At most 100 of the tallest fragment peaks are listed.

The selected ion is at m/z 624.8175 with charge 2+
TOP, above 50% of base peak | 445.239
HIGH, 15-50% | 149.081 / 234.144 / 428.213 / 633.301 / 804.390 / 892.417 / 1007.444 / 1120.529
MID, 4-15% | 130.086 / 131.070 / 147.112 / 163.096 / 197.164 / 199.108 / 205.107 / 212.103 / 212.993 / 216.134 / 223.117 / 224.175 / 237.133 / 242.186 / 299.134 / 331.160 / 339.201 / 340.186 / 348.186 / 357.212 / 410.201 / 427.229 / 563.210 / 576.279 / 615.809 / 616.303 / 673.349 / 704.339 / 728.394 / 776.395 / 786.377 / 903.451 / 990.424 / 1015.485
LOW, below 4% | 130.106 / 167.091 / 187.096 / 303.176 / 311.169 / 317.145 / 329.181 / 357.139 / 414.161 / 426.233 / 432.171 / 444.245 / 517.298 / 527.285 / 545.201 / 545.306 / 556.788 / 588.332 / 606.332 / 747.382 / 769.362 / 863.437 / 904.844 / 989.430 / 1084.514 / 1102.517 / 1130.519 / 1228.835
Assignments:
- y1-NH3, 130.086
- y1, 147.112
- int PN, 212.103
- y2-H2O, 216.134
- b2-H2O, 224.175
- y2, 234.144
- b2, 242.186
- int PNS, 299.134
- int STAG, 317.145
- y3-NH3, 331.160
- b3-H2O, 339.201
- b3-NH3, 340.186
- y3, 348.186
- b3, 357.212
- b4-H2O, 426.233
- y4-H2O, 427.229
- y4-NH3, 428.213
- b4, 444.245
- y4, 445.239
- b5-H2O, 527.285
- y5, 576.279
- p-H2O^2, 615.809
- p-NH3^2, 616.303
- y6, 633.301
- b7, 673.349
- y7, 704.339
- a8, 776.395
- b8-H2O, 786.377
- b8, 804.390
- y9, 892.417
- y10-H2O, 989.430
- y10-NH3, 990.424
- y10, 1007.444
- b10, 1015.485
- b11-H2O, 1084.514
- b11, 1102.517
- y11, 1120.529
Suggested sequence: KLDSTAGMPNSK [confident, 99%]
Modified residues: none
Precursor mass error: +2.0 ppm
Share of listed intensity explained: 75%
Cleavages seen: 11 of 11
Protein's organism: Mus musculus

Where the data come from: Origin (species): Mus musculus. The sample: strain: AML12; material: hepatocyte cell line cells; genotype: doxycycline-inducible Uhrf2-BioID; treatment: doxycycline + MG-132; dose: doxycycline 10 ug/ml, MG-132 5 uM; medium: DMEM, 10% FBS, 1% penicillin/streptomycin, 50 uM biotin; extract: streptavidin pull-down of biotinylated proteins. The proteins had been digested by trypsin. Tandem mass spectra were obtained on Q Exactive HF.